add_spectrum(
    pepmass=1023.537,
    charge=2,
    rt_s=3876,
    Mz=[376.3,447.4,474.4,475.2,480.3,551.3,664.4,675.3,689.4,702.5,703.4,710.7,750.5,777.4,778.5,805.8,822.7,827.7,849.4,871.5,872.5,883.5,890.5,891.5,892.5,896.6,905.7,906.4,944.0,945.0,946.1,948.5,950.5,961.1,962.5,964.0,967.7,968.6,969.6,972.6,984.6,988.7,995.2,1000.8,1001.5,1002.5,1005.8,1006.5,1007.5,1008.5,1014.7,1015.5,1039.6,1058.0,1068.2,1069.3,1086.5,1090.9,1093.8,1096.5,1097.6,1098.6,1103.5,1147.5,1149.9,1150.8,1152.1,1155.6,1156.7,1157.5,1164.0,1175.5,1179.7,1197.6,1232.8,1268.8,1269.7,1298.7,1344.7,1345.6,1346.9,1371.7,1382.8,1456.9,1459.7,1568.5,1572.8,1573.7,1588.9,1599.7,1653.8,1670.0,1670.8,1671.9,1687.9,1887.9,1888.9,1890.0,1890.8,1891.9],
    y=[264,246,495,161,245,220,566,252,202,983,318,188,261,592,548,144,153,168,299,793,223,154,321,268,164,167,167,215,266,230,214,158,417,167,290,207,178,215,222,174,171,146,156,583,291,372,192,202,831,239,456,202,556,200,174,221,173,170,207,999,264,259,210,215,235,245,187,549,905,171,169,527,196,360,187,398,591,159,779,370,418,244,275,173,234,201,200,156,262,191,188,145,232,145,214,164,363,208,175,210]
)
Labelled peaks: 376.3 (y(1)), 447.4 (y(2)), 675.3 (y(3)), 871.5 (y(5)), 1039.6 (y(7)), 1096.5 (y(8)), 1197.6 (y(9)), 1344.7 (y(10)), 1459.7 (y(11)), 1572.8 (y(12)), 1687.9 (y(13)), 474.4 (b(2)), 702.5 (b(4)), 849.4 (b(5)), 950.5 (b(6)), 1007.5 (b(7)), 1175.5 (b(9)), 1371.7 (b(11)), 1599.7 (b(12)), 1670.8 (b(13)), 1179.7 (y(9)-H2O), 1086.5 (b(8)-H2O), 1014.7 (precursor-H2O++), 475.2 (b(2) 13C), 703.4 (b(4) 13C), 872.5 (y(5) 13C), 1008.5 (b(7) 13C), 1097.6 (y(8) 13C), 1345.6 (y(10) 13C), 1573.7 (y(12) 13C), 1671.9 (b(13) 13C)
Assignment: (tmt)-EDIDFTGPAPVC(nem)AK(tmt)
Match confidence: almost certain
PTMs: a TMT 6/10/11-plex tag on the N-terminus, N-ethylmaleimide on C12 and a TMT 6/10/11-plex tag on K14
Backbone bonds with an ion: 11 of 13
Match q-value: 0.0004
Neutral mass: 2045.059 Da
Order not shown by the fragments: P8-A9, P10-V11

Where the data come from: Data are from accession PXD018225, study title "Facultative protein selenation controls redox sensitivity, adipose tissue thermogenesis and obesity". Sample from Mus musculus. Peptides were produced with trypsin as the protease. Mass spectrometer LTQ Orbitrap Velos, fragmentation CID. Fragments were measured at unit resolution, so match them within 0.5 m/z.